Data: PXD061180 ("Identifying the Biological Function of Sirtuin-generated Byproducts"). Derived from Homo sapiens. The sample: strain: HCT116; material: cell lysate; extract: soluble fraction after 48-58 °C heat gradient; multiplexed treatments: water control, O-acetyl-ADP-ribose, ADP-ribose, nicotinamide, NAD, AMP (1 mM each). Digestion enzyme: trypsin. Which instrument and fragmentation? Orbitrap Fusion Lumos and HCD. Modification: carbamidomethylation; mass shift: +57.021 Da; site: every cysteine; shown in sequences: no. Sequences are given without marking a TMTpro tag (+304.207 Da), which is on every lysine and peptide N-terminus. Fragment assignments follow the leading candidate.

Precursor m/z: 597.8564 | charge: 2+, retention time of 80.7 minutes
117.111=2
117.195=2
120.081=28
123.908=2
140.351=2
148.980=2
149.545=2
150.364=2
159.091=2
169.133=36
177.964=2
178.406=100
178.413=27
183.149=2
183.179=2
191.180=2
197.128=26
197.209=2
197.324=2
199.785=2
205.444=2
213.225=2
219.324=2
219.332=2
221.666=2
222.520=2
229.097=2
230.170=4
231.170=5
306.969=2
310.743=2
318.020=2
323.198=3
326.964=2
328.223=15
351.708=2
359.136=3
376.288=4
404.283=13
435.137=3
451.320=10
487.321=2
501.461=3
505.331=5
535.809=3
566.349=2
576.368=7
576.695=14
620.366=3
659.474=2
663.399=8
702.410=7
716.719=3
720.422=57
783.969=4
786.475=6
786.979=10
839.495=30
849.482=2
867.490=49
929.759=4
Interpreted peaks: 231.170 y2 +VI; 328.223 y3 +P; 404.283 b1 +V; 505.331 b2 +T; 576.368 b3 +A; 663.399 b4 +S; 720.422 b5 +G; 867.490 b6 +F; 487.321 b2-H2O; 702.410 b5-H2O; 849.482 b6-H2O; 376.288 a1; 839.495 a6; 120.081 imm. F
Peptide: VTASGFPVI (confidence 99%)
Chemical formula: C50[13C]7H92N10[15N]2O15 | Intensity explained: 42% | Cleavages seen: 7 of 8 | Taxon: Homo sapiens | Specificity: one end was not made by the enzyme | Residues the ladder does not order: V8-I9